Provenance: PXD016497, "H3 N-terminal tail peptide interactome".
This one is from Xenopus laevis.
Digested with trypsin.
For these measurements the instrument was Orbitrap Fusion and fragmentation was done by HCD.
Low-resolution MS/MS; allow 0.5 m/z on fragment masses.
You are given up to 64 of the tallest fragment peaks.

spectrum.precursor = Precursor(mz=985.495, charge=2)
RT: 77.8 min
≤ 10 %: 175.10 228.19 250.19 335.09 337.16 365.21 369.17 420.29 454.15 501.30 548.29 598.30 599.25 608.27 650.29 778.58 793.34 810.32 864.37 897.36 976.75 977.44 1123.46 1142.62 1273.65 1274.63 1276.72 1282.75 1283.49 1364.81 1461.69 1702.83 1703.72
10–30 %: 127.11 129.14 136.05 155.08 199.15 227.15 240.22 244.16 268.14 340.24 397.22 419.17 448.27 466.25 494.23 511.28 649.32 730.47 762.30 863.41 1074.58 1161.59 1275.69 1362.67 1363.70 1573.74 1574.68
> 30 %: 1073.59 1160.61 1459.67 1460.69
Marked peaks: 175.10 is y1 | 419.17 is y3 | 548.29 is y4 | 649.32 is y5 | 762.30 is y6 | 863.41 is y7 | 1073.59 is y9 | 1160.61 is y10 | 1275.69 is y11 | 1362.67 is y12 | 1459.67 is y13 | 730.47 is y13++ | 1573.74 is y14 | 1702.83 is y15 | 155.08 is b2 | 268.14 is b3 | 397.22 is b4 | 511.28 is b5 | 608.27 is b6 | 810.32 is b8 | 897.36 is b9 | 1142.62 is y10-H2O | 250.19 is b3-H2O | 494.23 is b5-NH3 | 793.34 is b8-NH3 | 977.44 is b10-NH3 | 127.11 is a2 | 240.22 is a3 | 369.17 is a4 | 976.75 is parent-H2O++ | 420.29 is y3 13C | 650.29 is y5 13C | 864.37 is y7 13C | 1074.58 is y9 13C | 1161.59 is y10 13C | 1276.72 is y11 13C | 1363.70 is y12 13C | 1460.69 is y13 13C | 1574.68 is y14 13C | 1703.72 is y15 13C
Candidate: GPLENPSDSPITITEPFR [confident, 99%]
Mods: none
Theoretical neutral mass: 1968.9793 Da
Matched intensity: 75%
Bonds covered: 14 of 17
Neutral mass: 1968.975 Da